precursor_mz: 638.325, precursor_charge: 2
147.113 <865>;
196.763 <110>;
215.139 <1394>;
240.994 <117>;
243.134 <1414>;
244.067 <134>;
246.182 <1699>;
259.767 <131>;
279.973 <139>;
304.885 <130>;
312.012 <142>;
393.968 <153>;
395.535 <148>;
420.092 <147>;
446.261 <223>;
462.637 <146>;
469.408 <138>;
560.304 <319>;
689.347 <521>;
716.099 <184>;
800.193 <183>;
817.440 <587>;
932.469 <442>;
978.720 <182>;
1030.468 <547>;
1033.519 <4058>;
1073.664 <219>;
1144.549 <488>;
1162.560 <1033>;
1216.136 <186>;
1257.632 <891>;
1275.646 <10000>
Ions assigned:
147.113	y(1)
215.139	a(2)
243.134	b(2)
246.182	y(2)
446.261	y(4)
560.304	y(5)
689.347	y(6)
817.440	y(7)
932.469	y(8)
1030.468	b(9)
1033.519	y(9)
1144.549	y(10)-H2O
1162.560	y(10)
1275.646	p
Top candidate: IETDKENAEVK - 0.99
Theoretical neutral mass: 1274.6354 Da
Matched intensity: 87%
Bonds covered: 9 of 10
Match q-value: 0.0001
From protein: Kinectin (Ktn1, Q61595)
Observed mass: 1274.635 Da

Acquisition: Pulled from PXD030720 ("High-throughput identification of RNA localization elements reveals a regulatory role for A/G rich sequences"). Sample: Mus musculus. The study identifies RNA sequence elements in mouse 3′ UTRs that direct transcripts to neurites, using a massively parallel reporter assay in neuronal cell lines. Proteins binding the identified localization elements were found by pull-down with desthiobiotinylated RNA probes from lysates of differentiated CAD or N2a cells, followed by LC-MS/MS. Experimental condition: material: RNA pull-down eluate from differentiated neuronal cell lysate; extract: desthiobiotinylated RNA affinity purification. The digestion used trypsin. Acquisition instrument: Q Exactive HF. Multiply charged fragments may be listed at their singly charged m/z, since the data were charge-deconvoluted.